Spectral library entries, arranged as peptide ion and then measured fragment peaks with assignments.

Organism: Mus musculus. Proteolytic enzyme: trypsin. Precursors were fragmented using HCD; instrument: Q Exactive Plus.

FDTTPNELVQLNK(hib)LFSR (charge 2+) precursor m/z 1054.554
- 120.0810,42 [F immonium]
- 129.1021,6
- 167.0817,8
- 170.1176,8
- 173.4742,6
- 175.1218,13 [y1]
- 184.1091,6 [internal-PN-CO]
- 185.0927,26
- 212.1035,41 [internal-PN]
- 235.1084,15 [a2]
- 244.0930,9 [internal-NE]
- 262.1519,20 [y2]
- 263.1035,42 [b2]
- 313.1513,10 [internal-TPN]
- 341.1465,69 [internal-PNE]
- 342.1540,10
- 346.1403,22 [b3-H2O]
- 357.1780,8 [internal-NEL]
- 364.1508,13 [b3]
- 409.2176,30 [y3]
- 426.2373,7
- 429.1771,9
- 437.2029,10
- 447.1872,15 [b4-H2O]
- 454.2307,36 [internal-PNEL]
- 522.3035,21 [y4]
- 553.3021,19 [internal-PNELV]
- 736.4395,13 [y5]
- 833.4626,7 [y6-NH3]
- 850.4828,47 [y6]
- 963.5660,50 [y7]
- 1073.6180,7 [y8-H2O]
- 1074.6002,16 [y8-NH3]
- 1091.6226,100 [y8]
- 1190.6926,74 [y9]
- 1303.7778,43 [y10]
- 1432.8287,16 [y11]
- 1433.8099,11
- 1546.8539,12 [y12]
- 1643.9203,52 [y13]
Chance of being right: 90%

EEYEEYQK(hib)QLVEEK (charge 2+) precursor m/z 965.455
- 102.0547,13 [a1]
- 129.1021,14 [y1-H2O]
- 130.0861,12 [y1-NH3]
- 136.0758,100 [Y immonium]
- 147.1127,22 [y1]
- 149.8139,40
- 170.1182,32
- 173.4794,20
- 175.1194,14
- 187.1444,14
- 213.0862,11
- 231.0989,33 [a2]
- 241.0826,23 [b2-H2O]
- 258.1449,18 [y2-H2O]
- 259.0932,58 [b2]
- 265.1182,16 [internal-EY-CO]
- 275.1031,10 [internal-EY-H2O]
- 276.1561,17 [y2]
- 292.1289,11 [internal-YQ]
- 293.1141,48 [internal-EY]
- 343.1981,21 [internal-QK(hib)]
- 376.1533,11
- 387.1885,40 [y3-H2O]
- 404.1476,17 [b3-H2O]
- 405.1998,21 [y3]
- 422.1569,35 [b3]
- 454.2299,14
- 456.2850,11 [internal-K(hib)QL]
- 460.2900,12
- 504.2705,25 [y4]
- 533.1913,15 [b4-H2O]
- 617.3483,17 [y5]
- 728.3889,10 [y6-NH3]
- 745.4151,16 [y6]
- 749.3617,11
- 876.4534,32
- 933.4636,46
- 959.5482,25 [y7]
- 1070.5807,14 [y8-NH3]
- 1379.7123,11 [y10]
Chance of being right: 90%